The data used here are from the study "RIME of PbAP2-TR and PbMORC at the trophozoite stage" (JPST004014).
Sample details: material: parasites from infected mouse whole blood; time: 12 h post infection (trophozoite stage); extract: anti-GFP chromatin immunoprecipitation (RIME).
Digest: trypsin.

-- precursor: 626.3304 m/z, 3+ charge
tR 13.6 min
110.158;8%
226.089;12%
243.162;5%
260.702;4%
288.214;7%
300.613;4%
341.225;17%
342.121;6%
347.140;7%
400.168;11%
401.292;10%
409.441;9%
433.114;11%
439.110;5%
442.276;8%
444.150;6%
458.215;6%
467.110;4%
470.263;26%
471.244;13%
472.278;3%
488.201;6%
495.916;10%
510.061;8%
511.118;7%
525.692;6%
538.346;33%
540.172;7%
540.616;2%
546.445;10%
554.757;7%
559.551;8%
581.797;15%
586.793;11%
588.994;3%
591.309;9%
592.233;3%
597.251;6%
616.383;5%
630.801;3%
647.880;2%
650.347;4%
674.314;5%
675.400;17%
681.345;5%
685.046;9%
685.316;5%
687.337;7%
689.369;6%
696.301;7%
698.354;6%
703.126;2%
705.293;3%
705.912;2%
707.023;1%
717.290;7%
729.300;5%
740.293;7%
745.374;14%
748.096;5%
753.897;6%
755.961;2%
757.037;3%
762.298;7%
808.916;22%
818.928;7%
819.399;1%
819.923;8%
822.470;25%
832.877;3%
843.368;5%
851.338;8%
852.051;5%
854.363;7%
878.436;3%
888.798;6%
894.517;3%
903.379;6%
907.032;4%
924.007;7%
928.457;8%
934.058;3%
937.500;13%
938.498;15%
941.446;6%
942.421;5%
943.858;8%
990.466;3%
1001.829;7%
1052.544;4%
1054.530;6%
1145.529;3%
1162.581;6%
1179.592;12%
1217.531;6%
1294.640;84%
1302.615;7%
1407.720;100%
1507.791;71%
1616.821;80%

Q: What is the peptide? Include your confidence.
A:
1. [Acetyl]-SLQVIDQNDFHHILR	very strong, 99%

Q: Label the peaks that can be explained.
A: 401.292 (y3) | 538.346 (y4) | 675.400 (y5) | 822.470 (y6) | 937.500 (y7) | 1179.592 (y9) | 1294.640 (y10) | 1407.720 (y11) | 753.897 (y12++) | 470.263 (b4) | 1162.581 (y9-NH3) | 581.797 (y9-NH3++) | 745.374 (y12-NH3++) | 1616.821 (y13-H2O) | 808.916 (y13-H2O++) | 681.345 (b6-NH3) | 938.498 (y7 isotope)

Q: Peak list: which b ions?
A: b4.

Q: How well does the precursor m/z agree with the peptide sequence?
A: Calculated m/z 626.3270 implies an error of +5.4 ppm.

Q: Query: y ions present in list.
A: y3, y4, y5, y6, y7, y9, y10, y11 and y12.